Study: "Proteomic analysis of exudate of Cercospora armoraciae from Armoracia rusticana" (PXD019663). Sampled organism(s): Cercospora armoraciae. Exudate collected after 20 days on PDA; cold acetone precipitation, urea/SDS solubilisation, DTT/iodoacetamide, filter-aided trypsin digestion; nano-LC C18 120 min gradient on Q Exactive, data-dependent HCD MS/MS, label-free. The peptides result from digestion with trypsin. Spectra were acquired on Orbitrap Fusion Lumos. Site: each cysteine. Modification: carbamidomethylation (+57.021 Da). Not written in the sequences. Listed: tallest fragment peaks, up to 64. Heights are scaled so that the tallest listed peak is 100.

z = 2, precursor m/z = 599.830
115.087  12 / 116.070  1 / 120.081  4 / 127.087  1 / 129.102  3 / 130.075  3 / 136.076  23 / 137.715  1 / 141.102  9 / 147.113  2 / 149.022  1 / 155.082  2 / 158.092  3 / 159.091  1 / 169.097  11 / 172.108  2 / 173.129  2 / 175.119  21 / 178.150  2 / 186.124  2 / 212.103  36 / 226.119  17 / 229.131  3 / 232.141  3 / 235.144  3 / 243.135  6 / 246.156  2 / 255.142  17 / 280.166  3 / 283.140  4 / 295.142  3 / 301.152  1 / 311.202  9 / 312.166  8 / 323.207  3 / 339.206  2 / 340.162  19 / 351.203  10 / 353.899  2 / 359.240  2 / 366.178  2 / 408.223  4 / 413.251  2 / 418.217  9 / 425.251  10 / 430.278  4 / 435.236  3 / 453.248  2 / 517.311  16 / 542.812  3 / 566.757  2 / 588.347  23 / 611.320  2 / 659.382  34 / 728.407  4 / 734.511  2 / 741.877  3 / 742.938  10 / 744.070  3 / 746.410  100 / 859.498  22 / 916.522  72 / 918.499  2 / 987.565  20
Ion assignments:
* 175.119 = y(1)
* 246.156 = y(2)
* 359.240 = y(3)
* 430.278 = y(4)
* 517.311 = y(5)
* 588.347 = y(6)
* 659.382 = y(7)
* 746.410 = y(8)
* 859.498 = y(9)
* 916.522 = y(10)
* 987.565 = y(11)
* 542.812 = y(12)^2+
* 212.103 = b(3)
* 283.140 = b(4)
* 340.162 = b(5)
* 453.248 = b(6)
* 611.320 = b(8)
* 158.092 = y(1)-NH3
* 229.131 = y(2)-NH3
* 413.251 = y(4)-NH3
* 728.407 = y(8)-H2O
* 435.236 = b(6)-H2O
* 312.166 = a(5)
* 425.251 = a(6)
* 127.087 = internal-GP-CO
* 141.102 = internal-PA-CO
* 155.082 = internal-GP
* 169.097 = internal-PA
* 226.119 = internal-GPA
* 301.152 = internal-AASA
* 339.206 = internal-PAGL
Best candidate: GGPAGLSAASALAR [confident]
PTMs: none | Formula: C50H87N17O17 | Calculated mass: 1197.6466 Da | Share of listed intensity explained: 75% | Cleavages seen: 12 of 13 | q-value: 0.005 | Peptide ends: one end was not made by the enzyme